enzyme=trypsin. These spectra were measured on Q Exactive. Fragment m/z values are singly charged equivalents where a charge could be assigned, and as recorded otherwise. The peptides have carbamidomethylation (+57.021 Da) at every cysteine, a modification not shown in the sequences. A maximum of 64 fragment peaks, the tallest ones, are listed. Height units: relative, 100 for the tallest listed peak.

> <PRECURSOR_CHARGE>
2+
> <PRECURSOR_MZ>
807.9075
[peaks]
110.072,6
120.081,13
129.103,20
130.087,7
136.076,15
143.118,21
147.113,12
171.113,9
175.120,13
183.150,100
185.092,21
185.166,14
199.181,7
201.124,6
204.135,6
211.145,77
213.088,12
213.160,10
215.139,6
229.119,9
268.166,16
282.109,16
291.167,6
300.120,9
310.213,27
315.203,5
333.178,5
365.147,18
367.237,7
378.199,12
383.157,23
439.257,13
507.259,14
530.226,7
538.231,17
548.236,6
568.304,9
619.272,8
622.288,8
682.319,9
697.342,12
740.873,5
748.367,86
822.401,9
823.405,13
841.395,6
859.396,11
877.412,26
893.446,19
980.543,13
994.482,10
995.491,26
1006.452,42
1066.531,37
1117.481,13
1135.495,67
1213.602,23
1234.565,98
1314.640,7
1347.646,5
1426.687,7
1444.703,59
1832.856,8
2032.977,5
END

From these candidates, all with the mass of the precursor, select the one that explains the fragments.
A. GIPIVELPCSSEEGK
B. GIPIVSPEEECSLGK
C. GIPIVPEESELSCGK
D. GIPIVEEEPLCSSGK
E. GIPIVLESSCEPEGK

Pick D, GIPIVEEEPLCSSGK. How many b and y ions does each candidate match? 10 for A, 8 for B, 8 for C, 14 for D and 9 for E.

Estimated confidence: 0.99
Fragment matches:
129.103	y1-H2O
130.087	y1-NH3
143.118	a2
147.113	y1
171.113	b2
183.150	int IP-CO
185.166	int IV-CO
201.124	int VE-CO
204.135	y2
211.145	int IP
213.160	int IV
229.119	int VE
268.166	b3
291.167	y3
310.213	int PIV
378.199	y4
439.257	int PIVE
538.231	y5
697.342	int PIVEEE
748.367	y7
859.396	y8-H2O
877.412	y8
1006.452	y9
1117.481	y10-H2O
1135.495	y10
1234.565	y11
1347.646	y12
1426.687	y13-H2O
1444.703	y13